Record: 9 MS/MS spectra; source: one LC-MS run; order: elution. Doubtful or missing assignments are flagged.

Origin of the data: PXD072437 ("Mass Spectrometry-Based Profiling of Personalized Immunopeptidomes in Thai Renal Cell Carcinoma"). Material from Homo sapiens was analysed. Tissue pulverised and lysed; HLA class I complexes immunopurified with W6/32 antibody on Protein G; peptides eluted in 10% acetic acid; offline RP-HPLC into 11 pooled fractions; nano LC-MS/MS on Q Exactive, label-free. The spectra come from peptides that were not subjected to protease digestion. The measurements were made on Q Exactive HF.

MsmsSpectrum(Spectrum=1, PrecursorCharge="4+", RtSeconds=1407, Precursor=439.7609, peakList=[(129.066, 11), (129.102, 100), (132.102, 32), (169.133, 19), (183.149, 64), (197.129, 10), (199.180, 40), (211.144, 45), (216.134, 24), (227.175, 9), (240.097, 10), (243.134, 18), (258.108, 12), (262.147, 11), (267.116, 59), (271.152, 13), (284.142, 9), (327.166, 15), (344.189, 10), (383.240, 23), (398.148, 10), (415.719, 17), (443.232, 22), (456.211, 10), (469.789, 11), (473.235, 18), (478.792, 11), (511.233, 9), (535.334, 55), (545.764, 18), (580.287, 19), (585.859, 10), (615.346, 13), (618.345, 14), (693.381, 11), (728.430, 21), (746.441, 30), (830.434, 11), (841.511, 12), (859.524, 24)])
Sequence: SKEQLTPLIKKAGTEL
How sure: 99%
Alternative assignments: n/a
Mods: none | Monoisotopic mass: 1755.0142 Da | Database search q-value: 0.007
Assigned peaks:
  535.334 y10(2+)
  132.102 y1
  746.441 y7
  859.524 y8
  216.134 b2
  728.430 y7-H2O
  473.235 b4
  243.134 y2-H2O
  327.166 b3-H2O
  618.345 y6
  841.511 y8-H2O
  456.211 b4-NH3
  344.189 b6(2+)
  585.859 y11(2+)

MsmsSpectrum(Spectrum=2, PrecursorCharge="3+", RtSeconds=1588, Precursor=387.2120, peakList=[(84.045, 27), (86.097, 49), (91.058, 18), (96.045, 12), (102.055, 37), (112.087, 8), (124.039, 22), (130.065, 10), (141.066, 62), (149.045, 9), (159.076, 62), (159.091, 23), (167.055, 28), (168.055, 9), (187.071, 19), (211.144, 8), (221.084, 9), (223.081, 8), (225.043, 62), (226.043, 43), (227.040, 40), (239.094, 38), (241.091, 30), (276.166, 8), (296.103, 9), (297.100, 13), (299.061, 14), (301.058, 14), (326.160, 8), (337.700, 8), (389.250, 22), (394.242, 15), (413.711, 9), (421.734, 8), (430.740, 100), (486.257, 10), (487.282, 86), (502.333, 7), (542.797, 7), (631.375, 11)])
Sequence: GEWRELTRL
How sure: 99%
Alternative assignments: n/a
Mods: none | Monoisotopic mass: 1158.6146 Da | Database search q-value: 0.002
Assigned peaks:
  487.282 y7(2+)
  159.076 a2
  86.097 imm L/I
  102.055 imm E
  84.045 imm E-H2O
  159.091 imm W
  389.250 y3
  187.071 b2
  394.242 y6(2+)
  631.375 y5
  112.087 imm R-NH3
  502.333 y4
  542.797 y8-H2O(2+)

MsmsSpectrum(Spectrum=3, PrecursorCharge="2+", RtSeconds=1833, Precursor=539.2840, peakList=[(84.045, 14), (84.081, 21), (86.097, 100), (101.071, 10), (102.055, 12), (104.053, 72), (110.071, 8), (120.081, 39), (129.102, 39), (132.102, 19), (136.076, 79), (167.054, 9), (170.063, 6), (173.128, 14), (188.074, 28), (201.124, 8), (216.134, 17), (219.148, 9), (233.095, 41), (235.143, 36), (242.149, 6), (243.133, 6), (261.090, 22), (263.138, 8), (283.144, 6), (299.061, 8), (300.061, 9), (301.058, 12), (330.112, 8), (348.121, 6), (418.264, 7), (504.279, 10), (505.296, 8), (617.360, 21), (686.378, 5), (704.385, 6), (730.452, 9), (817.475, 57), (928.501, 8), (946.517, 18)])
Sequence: MESIIRSEL
How sure: 99%
Alternative assignments: n/a
Mods: none | Monoisotopic mass: 1076.5536 Da | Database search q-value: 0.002
Assigned peaks:
  86.097 imm L/I
  104.053 imm M
  817.475 y7
  233.095 a2
  261.090 b2
  617.360 y5
  132.102 y1
  946.517 y8
  173.128 SI-CO internal
  84.045 imm E-H2O
  102.055 imm E
  504.279 y4
  201.124 SI internal
  330.112 b3-H2O
  928.501 y8-H2O
  243.133 y2-H2O
  348.121 b3

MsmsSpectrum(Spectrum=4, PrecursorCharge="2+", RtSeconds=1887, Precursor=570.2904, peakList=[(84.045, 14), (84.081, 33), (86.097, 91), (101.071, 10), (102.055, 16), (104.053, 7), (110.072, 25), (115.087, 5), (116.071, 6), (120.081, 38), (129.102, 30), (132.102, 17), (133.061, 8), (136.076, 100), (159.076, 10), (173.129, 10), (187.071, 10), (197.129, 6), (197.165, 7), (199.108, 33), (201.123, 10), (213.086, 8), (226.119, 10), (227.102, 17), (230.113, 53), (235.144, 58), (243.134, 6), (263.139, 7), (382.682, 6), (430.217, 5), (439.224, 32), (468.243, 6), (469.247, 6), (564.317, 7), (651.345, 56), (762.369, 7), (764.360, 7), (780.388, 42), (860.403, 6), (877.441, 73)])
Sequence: VYPESFREL
How sure: 99%
Alternative assignments: n/a
Mods: none | Monoisotopic mass: 1138.5659 Da | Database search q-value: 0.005
Assigned peaks:
  136.076 imm Y
  86.097 imm L/I
  877.441 y7
  235.144 a2
  651.345 y5
  780.388 y6
  120.081 imm F
  199.108 PE-CO internal
  439.224 y7(2+)
  132.102 y1
  227.102 PE internal
  102.055 imm E
  84.045 imm E-H2O
  564.317 y4
  263.139 b2
  243.134 y2-H2O
  430.217 y7-H2O(2+)

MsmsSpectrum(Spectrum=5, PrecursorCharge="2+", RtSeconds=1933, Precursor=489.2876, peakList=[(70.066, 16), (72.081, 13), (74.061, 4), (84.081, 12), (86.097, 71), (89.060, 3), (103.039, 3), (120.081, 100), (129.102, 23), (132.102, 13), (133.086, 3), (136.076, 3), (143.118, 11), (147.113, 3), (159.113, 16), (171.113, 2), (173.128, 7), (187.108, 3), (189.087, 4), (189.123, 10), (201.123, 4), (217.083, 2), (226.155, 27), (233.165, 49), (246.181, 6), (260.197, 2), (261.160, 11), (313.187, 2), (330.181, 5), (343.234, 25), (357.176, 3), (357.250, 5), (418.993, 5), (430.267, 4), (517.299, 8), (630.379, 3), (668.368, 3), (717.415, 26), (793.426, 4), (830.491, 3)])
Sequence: FLSISSPKV
How sure: 99%
Alternative assignments: n/a
Mods: none | Monoisotopic mass: 976.5593 Da | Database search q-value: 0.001
Assigned peaks:
  120.081 imm F
  86.097 imm L/I
  233.165 a2
  226.155 PK internal
  717.415 y7
  343.234 y3
  70.066 imm P
  72.081 imm V
  84.081 imm K-NH3
  261.160 b2
  517.299 y5
  173.128 LS-CO internal
  246.181 y2
  330.181 b3-H2O
  201.123 LS internal
  430.267 y4
  830.491 y8
  630.379 y6
  313.187 SPK internal

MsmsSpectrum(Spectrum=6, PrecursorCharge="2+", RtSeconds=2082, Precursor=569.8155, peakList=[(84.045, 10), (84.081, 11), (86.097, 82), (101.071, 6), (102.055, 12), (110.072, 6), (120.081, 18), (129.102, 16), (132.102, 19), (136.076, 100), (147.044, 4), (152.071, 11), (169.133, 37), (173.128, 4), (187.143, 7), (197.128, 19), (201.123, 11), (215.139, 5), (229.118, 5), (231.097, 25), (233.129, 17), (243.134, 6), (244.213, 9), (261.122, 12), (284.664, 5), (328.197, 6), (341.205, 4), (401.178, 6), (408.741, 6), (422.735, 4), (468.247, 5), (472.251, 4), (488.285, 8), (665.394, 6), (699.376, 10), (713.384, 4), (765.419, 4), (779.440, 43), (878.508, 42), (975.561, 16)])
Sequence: YPVNTRIYI
How sure: 99%
Alternative assignments: n/a
Mods: none | Monoisotopic mass: 1137.6182 Da | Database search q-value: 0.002
Assigned peaks:
  136.076 imm Y
  86.097 imm L/I
  779.440 y6
  878.508 y7
  169.133 PV-CO internal
  132.102 y1
  197.128 PV internal
  233.129 a2
  975.561 y8
  261.122 b2
  488.285 y8(2+)
  665.394 y5
  422.735 b7(2+)

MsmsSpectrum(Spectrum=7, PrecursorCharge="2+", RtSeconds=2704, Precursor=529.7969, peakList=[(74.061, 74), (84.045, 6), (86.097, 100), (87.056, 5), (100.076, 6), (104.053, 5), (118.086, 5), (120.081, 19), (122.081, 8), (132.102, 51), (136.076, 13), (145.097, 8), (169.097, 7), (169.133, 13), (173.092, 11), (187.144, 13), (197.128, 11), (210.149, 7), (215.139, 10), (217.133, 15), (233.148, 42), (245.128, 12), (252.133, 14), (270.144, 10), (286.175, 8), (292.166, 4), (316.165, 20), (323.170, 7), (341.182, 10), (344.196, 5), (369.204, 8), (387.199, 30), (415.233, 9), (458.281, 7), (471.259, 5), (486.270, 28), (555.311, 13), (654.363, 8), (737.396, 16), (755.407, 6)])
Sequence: VPFAAPATATI
How sure: 99%
Alternative assignments: n/a
Mods: none | Monoisotopic mass: 1057.5808 Da | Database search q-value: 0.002
Assigned peaks:
  86.097 imm L/I
  74.061 imm T
  132.102 y1
  233.148 y2
  387.199 PFAA internal
  486.270 b5
  316.165 PFA internal
  120.081 imm F
  737.396 b8-H2O
  217.133 PF-CO internal
  252.133 PAT-H2O internal
  169.133 a2
  555.311 y6-H2O
  245.128 PF internal
  173.092 AT internal
  197.128 b2
  270.144 PAT internal
  341.182 APAT internal
  215.139 y2-H2O
  415.233 b4
  145.097 AT-CO internal
  654.363 b7
  286.175 y3-H2O
  169.097 AP internal
  755.407 b8
  344.196 b3

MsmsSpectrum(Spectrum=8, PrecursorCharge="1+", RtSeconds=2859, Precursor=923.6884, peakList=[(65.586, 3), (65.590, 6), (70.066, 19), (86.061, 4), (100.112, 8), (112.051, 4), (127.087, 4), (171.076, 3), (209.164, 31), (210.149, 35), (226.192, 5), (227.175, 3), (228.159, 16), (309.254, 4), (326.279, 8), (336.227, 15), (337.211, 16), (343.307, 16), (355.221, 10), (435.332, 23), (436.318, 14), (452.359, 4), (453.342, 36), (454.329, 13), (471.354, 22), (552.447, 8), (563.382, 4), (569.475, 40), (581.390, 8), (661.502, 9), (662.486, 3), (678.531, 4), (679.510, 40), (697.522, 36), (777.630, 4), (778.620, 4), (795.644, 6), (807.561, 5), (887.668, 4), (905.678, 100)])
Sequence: LLLLLLLL
How sure: 20%
Alternative assignments: IILLLLLI (5%); ILLLLLII (5%)
The I/L forms fit the peaks equally well.
Assigned peaks for the first candidate:
  905.678 parent-H2O
  679.510 b6
  697.522 y6
  453.342 b4
  435.332 b4-H2O
  471.354 y4
  661.502 b6-H2O
  227.175 b2

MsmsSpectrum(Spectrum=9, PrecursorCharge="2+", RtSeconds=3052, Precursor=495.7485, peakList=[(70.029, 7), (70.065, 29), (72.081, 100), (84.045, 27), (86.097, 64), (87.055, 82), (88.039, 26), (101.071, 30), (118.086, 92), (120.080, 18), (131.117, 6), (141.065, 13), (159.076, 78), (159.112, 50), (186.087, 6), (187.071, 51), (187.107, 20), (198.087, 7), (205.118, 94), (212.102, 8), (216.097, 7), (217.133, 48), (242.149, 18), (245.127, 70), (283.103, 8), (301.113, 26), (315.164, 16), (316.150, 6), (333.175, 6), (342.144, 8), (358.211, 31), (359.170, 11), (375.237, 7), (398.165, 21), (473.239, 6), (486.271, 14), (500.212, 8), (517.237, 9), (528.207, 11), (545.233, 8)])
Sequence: DANPFLQSV
How sure: 99%
Alternative assignments: n/a
Mods: none | Monoisotopic mass: 989.4818 Da | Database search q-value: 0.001
Assigned peaks:
  72.081 imm V
  205.118 y2
  118.086 y1
  87.055 imm N
  159.076 a2
  245.127 PF internal
  86.097 imm L/I
  187.071 b2
  217.133 PF-CO internal
  358.211 PFL internal
  101.071 imm Q
  70.065 imm P
  84.045 imm Q-NH3
  301.113 b3
  88.039 a1
  398.165 b4
  187.107 y2-H2O
  242.149 LQ internal
  120.080 imm F
  315.164 y3-H2O
  486.271 PFLQ internal
  359.170 NPF internal
  528.207 b5-NH3
  517.237 a5
  212.102 NP internal
  283.103 b3-H2O
  545.233 b5
  198.087 QS-H2O internal
  216.097 QS internal
  316.150 y3-NH3
  186.087 AN internal
  333.175 y3